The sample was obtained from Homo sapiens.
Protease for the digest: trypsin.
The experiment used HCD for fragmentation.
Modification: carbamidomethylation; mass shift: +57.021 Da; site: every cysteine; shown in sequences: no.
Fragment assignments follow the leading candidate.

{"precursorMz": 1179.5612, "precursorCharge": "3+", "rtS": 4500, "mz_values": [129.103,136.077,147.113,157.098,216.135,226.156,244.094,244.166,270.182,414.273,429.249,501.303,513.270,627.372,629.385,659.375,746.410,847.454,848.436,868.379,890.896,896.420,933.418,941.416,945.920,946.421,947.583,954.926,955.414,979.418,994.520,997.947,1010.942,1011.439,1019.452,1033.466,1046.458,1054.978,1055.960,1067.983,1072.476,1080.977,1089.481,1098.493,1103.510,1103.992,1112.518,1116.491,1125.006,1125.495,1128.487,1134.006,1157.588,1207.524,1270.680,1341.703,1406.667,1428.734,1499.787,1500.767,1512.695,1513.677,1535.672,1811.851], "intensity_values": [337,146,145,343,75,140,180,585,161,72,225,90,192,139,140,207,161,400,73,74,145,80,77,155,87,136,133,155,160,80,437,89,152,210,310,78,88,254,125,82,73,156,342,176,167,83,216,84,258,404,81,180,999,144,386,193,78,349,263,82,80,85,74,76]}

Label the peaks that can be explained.
147.113: y1 +K
244.166: y2 +P
414.273: y4 +GL
501.303: y5 +S
659.375: y7 +GT
746.410: y8 +S
847.454: y9 +T
994.520: y10 +F
1157.588: y11 +Y
1270.680: y12 +I
1341.703: y13 +A
1428.734: y14 +S
1499.787: y15 +A
1512.695: y29^2+
157.098: b1 +(carb)-L
270.182: b2 +L
513.270: b4 +NE
1406.667: b12
1535.672: b13 +E
890.896: b16^2+ +TGS
954.926: b17^2+ +Q
1019.452: b18^2+ +E
1054.978: b19^2+ +A
1098.493: b20^2+ +S
1134.006: b21^2+ +A
226.156: y2-H2O
945.920: b17-H2O^2+
946.421: b17-NH3^2+
1010.942: b18-NH3^2+
1046.458: b19-NH3^2+
1089.481: b20-H2O^2+
1125.006: b21-H2O^2+
1125.495: b21-NH3^2+
129.103: a1
244.094: internal NE
136.077: Imm-Y
1011.439: b18-NH3^2+ M+1

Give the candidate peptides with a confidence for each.
(carb)-LLNEASTTHHCVETGSQEASAIYFTSGTSGLPK
Match probability: 0.99

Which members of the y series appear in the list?
y1, y2, y4, y5, y7, y8, y9, y10, y11, y12, y13, y14, y15 and y29.

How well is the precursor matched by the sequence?
The m/z should be 1179.5581 in theory, so the error is +2.6 ppm.

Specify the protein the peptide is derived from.
Acyl-coenzyme A synthetase ACSM2A, mitochondrial (ACSM2A, Q08AH3), residues 197 to 229; it is shared, with other genes numbering 1.

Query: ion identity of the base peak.
The ion at m/z 1157.588 is y11, corresponding to the last 11 residues (YFTSGTSGLPK), charge 1+.